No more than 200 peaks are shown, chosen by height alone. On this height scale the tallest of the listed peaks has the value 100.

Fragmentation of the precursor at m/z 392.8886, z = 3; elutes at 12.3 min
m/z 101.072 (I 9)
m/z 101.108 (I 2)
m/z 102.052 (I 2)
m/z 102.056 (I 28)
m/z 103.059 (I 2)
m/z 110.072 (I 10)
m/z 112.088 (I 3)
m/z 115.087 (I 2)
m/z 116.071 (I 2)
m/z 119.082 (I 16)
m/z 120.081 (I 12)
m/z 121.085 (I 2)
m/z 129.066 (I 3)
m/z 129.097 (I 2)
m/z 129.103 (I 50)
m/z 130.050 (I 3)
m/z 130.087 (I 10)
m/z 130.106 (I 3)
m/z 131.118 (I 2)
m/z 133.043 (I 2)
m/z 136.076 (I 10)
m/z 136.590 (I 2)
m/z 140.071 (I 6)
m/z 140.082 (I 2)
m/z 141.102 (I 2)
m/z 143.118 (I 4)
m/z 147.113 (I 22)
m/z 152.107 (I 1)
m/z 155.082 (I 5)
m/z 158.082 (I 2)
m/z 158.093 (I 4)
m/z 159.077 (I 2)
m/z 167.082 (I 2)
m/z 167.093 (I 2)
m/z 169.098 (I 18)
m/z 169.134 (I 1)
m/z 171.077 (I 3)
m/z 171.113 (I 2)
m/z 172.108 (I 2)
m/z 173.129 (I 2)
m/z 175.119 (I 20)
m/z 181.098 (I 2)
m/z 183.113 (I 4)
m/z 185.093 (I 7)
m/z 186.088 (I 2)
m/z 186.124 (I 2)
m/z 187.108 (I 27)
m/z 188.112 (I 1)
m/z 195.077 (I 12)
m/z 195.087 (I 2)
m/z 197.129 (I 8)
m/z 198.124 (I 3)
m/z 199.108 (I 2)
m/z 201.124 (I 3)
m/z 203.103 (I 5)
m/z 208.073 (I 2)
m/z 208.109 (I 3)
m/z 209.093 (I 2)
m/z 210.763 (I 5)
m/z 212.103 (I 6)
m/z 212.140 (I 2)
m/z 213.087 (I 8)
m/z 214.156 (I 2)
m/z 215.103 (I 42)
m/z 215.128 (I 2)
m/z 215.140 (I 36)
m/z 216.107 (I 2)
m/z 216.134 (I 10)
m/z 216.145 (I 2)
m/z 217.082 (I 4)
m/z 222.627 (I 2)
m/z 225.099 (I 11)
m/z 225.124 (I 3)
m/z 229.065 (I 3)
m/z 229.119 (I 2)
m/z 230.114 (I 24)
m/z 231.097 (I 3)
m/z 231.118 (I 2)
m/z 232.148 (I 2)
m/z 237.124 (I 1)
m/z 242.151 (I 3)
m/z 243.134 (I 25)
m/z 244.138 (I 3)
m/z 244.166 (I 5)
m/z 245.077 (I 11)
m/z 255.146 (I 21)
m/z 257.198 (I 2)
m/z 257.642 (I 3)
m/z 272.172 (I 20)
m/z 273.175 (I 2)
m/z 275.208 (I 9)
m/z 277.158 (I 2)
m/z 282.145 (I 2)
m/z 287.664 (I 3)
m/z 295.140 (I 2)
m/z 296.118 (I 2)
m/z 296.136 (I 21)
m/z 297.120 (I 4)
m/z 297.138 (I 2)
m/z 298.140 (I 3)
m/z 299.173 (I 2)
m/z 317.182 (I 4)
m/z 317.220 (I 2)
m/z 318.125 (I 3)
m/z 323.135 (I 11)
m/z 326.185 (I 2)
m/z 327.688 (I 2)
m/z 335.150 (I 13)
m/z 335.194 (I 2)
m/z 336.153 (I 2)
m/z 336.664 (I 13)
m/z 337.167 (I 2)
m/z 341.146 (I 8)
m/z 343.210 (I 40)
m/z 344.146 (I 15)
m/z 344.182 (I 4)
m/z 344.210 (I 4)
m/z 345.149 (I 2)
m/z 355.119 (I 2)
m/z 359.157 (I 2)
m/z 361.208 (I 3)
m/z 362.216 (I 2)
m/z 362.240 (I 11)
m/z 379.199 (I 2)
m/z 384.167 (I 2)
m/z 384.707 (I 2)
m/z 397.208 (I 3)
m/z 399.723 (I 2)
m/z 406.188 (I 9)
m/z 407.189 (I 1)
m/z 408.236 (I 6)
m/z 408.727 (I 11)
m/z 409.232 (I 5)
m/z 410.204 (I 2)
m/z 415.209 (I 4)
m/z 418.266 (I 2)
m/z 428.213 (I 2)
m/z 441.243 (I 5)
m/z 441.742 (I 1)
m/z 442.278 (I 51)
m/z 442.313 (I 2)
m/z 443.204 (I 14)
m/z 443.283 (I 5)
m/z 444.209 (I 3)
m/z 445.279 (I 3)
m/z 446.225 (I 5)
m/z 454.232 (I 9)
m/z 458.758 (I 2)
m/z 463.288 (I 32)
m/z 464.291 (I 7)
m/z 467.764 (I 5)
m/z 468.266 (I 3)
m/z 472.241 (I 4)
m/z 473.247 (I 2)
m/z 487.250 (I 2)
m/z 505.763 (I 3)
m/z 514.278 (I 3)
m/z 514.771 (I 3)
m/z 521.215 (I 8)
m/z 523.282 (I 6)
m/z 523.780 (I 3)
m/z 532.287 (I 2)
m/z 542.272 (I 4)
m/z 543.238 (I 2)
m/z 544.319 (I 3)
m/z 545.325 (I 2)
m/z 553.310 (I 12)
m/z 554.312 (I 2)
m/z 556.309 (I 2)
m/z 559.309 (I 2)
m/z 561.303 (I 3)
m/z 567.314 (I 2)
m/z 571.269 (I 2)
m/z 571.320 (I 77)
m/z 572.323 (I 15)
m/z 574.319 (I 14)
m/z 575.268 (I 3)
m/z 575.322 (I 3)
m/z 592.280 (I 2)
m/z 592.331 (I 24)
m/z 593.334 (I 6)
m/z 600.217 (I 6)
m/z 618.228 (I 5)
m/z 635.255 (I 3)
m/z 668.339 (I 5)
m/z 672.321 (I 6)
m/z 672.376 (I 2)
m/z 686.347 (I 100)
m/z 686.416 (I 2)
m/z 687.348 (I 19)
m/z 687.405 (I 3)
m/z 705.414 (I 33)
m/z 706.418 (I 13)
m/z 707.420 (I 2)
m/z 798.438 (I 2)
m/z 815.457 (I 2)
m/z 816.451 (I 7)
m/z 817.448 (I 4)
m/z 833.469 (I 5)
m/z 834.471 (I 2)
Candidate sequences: {"LETQLETSKK": "high, 99%"}
Modified residues: none | Calculated monoisotopic mass: 1175.6398 Da | Explained intensity: 32% | Bond coverage: 9 of 9 | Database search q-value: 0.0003 | From protein: Major antigen-like (LOC116302482, A0A6P8ILJ0) | Neutral mass: 1175.644 Da
Peak labels: imm. Q at 101.072; imm. K at 101.108; imm. E at 102.056; imm. E 13C at 103.059; y1-18 at 129.103; y1-17 at 130.087; y1-18 13C at 130.106; y1 at 147.113; a2 at 215.140; a2 13C at 216.145; b2-18 at 225.124; y4(2+) at 232.148; b2 at 243.134; b2 13C at 244.138; y2-18 at 257.198; y2 at 275.208; y5-18(2+) at 287.664; internal TSK-18 at 299.173; internal TSK at 317.182; internal ETQ-18 at 341.146; b3 at 344.182; internal ETQ at 359.157; y3 at 362.240; y7-18(2+) at 408.236; y7-17(2+) at 408.727; y7-17(2+) 13C at 409.232; y4-18 at 445.279; internal ETSK at 446.225; b4-18 at 454.232; y8-18(2+) at 458.758; y4 at 463.288; y4 13C at 464.291; y8(2+) at 467.764; y8(2+) 13C at 468.266; b4 at 472.241; b4 13C at 473.247; y9-18(2+) at 523.282; y9-18(2+) 13C at 523.780; y9(2+) at 532.287; b5-18 at 567.314; y5-18 at 574.319; y5-18 13C at 575.322; y5 at 592.331; y5 13C at 593.334; y6-18 at 687.405; y6 at 705.414; y6 13C at 706.418; y6 13C2 at 707.420; y7-18 at 815.457; y7-17 at 816.451; y7-17 13C at 817.448; y7 at 833.469; y7 13C at 834.471

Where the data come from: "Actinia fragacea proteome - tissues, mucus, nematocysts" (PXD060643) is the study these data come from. Species: Actinia fragacea. Experimental condition: extract: SDT buffer protein extract, trypsin digest. Digestion was done with trypsin. Setup: Q Exactive HF, HCD.